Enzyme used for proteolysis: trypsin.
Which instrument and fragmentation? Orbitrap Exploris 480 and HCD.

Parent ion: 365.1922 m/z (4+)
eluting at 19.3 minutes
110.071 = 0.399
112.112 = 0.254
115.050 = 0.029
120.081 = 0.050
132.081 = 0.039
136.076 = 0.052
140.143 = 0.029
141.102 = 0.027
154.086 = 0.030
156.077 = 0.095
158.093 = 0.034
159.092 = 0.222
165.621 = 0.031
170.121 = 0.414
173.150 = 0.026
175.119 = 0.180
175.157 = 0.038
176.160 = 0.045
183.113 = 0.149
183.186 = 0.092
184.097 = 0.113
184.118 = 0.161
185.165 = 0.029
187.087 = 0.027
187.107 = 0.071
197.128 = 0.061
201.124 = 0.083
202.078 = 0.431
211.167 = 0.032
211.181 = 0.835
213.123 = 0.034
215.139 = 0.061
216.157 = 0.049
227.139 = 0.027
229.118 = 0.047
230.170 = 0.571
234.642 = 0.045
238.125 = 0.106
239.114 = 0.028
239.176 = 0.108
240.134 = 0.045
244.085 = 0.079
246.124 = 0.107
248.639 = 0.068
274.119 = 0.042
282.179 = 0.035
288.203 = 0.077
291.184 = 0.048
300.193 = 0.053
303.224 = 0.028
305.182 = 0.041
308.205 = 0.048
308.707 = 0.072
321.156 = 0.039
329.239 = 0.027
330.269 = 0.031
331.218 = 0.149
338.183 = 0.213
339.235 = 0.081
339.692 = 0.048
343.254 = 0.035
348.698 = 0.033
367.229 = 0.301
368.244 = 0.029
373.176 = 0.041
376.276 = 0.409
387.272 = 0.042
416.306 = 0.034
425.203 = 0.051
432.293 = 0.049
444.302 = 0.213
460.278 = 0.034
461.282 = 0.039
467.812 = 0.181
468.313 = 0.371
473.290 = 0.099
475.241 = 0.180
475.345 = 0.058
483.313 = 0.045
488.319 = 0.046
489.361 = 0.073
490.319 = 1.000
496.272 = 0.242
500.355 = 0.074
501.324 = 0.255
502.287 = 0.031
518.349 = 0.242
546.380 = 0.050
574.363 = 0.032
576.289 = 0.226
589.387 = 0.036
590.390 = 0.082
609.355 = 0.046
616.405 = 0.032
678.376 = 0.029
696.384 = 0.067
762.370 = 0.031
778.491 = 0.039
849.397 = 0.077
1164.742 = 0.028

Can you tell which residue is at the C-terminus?
Arginine, R.

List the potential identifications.
1. (+229.16)-HELSWTHYR, near certain

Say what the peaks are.
ion	m/z
y1+	175.119
y2+	338.183
y3+	475.241
y3++	238.125
y4+	576.289
y5+	762.370
y6+	849.397
y6++	425.203
b1+	367.229
b1++	184.118
b2+	496.272
b2++	248.639
b3+	609.355
b3++	305.182
b4+	696.384
b4++	348.698
y1-NH3+	158.093
y2-NH3+	321.156
y5-NH3++	373.176
b4-H2O+	678.376
b4-H2O++	339.692
a1+	339.235
immonium H	110.071
immonium Y	136.076
immonium W	159.092
intact tag	230.170

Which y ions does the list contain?
y1, y2, y3, y4, y5 and y6.

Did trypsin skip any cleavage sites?
There are none.